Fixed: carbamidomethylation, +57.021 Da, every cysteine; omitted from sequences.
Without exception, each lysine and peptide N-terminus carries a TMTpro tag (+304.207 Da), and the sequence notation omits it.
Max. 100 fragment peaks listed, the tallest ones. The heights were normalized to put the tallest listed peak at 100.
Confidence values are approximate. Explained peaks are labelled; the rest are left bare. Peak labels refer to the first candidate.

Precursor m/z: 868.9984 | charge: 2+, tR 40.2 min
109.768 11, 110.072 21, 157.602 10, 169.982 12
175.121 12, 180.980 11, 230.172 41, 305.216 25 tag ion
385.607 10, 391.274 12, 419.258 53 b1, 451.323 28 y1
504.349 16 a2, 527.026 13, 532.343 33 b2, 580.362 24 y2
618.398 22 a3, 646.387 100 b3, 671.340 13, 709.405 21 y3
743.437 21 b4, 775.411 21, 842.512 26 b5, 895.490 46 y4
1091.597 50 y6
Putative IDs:
* NLNPVWEEK (99%)
PTMs: only the fixed ones
Monoisotopic mass: 1735.9754 Da
Precursor error: +3.9 ppm
Share of listed intensity explained: 71%
Bond coverage: 8 of 8
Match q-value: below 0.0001

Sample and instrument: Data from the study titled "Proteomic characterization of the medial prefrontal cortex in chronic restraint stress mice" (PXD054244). The biological material was derived from Mus musculus. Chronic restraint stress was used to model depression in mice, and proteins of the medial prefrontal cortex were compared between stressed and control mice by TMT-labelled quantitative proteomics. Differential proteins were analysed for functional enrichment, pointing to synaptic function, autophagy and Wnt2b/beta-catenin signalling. Experimental condition: material: medial prefrontal cortex. Protease used: trypsin. Instrument for these spectra: Orbitrap Fusion Lumos.